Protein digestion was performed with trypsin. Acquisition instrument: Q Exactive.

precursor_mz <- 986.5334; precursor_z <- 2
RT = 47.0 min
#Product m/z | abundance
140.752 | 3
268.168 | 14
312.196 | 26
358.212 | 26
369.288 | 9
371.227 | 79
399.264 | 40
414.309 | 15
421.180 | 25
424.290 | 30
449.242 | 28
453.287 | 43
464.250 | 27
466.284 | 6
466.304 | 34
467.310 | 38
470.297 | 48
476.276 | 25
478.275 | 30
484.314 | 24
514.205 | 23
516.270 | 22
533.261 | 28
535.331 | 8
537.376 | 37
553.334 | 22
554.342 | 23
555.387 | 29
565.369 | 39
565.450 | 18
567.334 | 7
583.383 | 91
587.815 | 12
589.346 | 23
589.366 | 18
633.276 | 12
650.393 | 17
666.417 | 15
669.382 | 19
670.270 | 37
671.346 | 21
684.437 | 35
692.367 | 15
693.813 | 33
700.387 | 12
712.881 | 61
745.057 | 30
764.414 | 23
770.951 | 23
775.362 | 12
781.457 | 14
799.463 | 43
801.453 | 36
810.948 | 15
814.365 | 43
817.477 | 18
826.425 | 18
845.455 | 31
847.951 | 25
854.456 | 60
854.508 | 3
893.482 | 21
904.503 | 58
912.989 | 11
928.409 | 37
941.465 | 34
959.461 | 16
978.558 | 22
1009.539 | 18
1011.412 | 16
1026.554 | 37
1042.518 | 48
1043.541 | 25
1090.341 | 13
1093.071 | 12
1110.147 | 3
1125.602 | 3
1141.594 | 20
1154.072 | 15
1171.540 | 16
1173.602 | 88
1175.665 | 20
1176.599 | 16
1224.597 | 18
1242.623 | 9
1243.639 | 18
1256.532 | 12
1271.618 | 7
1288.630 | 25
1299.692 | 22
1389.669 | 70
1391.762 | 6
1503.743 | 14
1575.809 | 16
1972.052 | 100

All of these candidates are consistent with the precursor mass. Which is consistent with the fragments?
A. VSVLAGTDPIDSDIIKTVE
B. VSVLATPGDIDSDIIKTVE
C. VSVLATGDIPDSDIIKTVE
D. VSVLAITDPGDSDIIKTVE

D
In terms of matched b and y ions, the counts are 8 for A, 8 for B, 8 for C and 14 for D.

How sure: confident
Peak assignments: b3-H2O (268.168); b4 (399.264); b5 (470.297); y4 (476.276); a6 (555.387); b6-H2O (565.369); b6 (583.383); y5 (589.346); b7-H2O (666.417); b7 (684.437); b8-H2O (781.457); b8 (799.463); y7 (817.477); b17-H2O^2+ (854.456); y17^2+ (893.482); y8 (904.503); b18^2+ (912.989); y11 (1173.602); y12-NH3 (1271.618); y12 (1288.630); y13 (1389.669); prec (1972.052)